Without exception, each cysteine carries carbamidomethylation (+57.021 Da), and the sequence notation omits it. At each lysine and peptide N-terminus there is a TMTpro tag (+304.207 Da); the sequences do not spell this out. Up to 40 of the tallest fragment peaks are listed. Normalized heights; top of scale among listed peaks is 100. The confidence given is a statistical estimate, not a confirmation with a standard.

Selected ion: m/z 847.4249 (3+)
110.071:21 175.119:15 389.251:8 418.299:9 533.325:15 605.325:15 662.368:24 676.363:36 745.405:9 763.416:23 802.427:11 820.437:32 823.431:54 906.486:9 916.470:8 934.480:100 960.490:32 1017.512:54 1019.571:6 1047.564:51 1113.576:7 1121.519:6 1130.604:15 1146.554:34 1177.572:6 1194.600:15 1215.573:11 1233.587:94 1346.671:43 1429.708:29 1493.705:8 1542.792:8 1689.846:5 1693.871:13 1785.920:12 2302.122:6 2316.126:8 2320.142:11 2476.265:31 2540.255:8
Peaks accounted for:
175.119 → y_1
389.251 → y_3
605.325 → y_5
676.363 → y_6
823.431 → y_7
960.490 → y_8
1017.512 → y_9
1146.554 → y_10
1233.587 → y_11
1346.671 → y_12
1493.705 → y_13
418.299 → b_1
533.325 → b_2
662.368 → b_3
763.416 → b_4
820.437 → b_5
934.480 → b_6
1047.564 → b_7
1194.600 → b_8
1215.573 → y_11-H2O
1429.708 → y_13-CH4SO
1542.792 → y_14-CH4SO
745.405 → b_4-H2O
802.427 → b_5-H2O
916.470 → b_6-H2O
1130.604 → b_8-CH4SO
1177.572 → b_8-NH3
906.486 → a_6
1019.571 → a_7
2540.255 → parent
110.071 → immonium H
Interpretation: LDETGNLM[+15.9949]ISEGHFASETIR
Reliability: secure, 99%
Other contenders: n/a
Mods: oxidation on M8; Monoisotopic mass: 2539.2549 Da; Error: -0.8 ppm; Matched intensity: 89%; Bonds covered: 17 of 19; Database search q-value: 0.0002; Residues whose order the peaks leave open: S16-E17, T18-I19

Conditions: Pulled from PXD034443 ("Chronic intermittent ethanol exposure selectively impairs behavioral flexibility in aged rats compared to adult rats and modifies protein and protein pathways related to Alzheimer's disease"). Organism of origin: Rattus norvegicus. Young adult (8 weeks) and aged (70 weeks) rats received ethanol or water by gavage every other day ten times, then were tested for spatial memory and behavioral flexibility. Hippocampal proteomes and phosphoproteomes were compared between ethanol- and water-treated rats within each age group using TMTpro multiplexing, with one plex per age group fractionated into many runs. Sample details: material: hippocampus; time: young adult (8 weeks old at start); tmt mix: ethanol gavage and water gavage rats; fraction: 16. Proteolysis: trypsin. Recorded on Q Exactive HF.